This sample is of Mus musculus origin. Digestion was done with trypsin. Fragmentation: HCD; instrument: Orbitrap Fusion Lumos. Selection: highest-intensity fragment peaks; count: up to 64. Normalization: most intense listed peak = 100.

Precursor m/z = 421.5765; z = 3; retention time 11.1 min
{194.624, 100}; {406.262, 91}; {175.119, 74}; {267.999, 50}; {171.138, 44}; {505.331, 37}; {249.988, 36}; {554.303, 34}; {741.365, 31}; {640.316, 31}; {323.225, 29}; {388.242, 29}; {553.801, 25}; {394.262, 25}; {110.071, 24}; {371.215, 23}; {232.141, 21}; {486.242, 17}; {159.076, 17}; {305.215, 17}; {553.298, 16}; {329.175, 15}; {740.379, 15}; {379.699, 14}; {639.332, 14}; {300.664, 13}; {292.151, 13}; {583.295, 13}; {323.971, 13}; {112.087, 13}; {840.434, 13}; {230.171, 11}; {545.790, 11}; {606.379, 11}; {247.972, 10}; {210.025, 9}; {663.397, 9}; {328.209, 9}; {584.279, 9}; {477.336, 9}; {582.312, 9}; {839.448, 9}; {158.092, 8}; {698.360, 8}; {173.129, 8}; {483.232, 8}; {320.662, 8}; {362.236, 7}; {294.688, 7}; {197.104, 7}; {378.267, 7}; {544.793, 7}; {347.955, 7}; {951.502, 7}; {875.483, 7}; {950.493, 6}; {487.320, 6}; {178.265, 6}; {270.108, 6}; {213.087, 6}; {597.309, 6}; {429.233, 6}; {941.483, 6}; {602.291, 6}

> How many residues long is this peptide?
Peptide length = 9 residues.

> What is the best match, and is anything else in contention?
[TMTpro]-TVTGPDGRR
Estimated confidence: 0.99

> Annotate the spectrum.
- 112.087: immonium R-NH3
- 158.092: y1-NH3
- 159.076: TG internal
- 175.119: y1
- 194.624: y3 2+
- 213.087: PD internal
- 270.108: GPD internal
- 292.151: y5-NH3 2+
- 300.664: y5 2+
- 305.215: whole tag
- 320.662: y6-NH3 2+
- 329.175: y6 2+
- 371.215: y3-NH3
- 378.267: a1
- 379.699: y7 2+
- 388.242: y3
- 406.262: b1
- 429.233: y8 2+
- 477.336: a2
- 486.242: y4-NH3
- 487.320: b2-H2O
- 505.331: b2
- 582.312: y5-H2O
- 583.295: y5-NH3
- 606.379: b3
- 639.332: y6-H2O
- 640.316: y6-NH3
- 663.397: b4
- 740.379: y7-H2O
- 741.365: y7-NH3
- 839.448: y8-H2O
- 840.434: y8-NH3
- 875.483: b6

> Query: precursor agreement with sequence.
The mass error is +1.1 ppm, as the calculated m/z is 421.5761.

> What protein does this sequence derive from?
Fibrinogen alpha chain (Fga, E9PV24), residues 415 to 423; number of other genes with the same peptide: 1.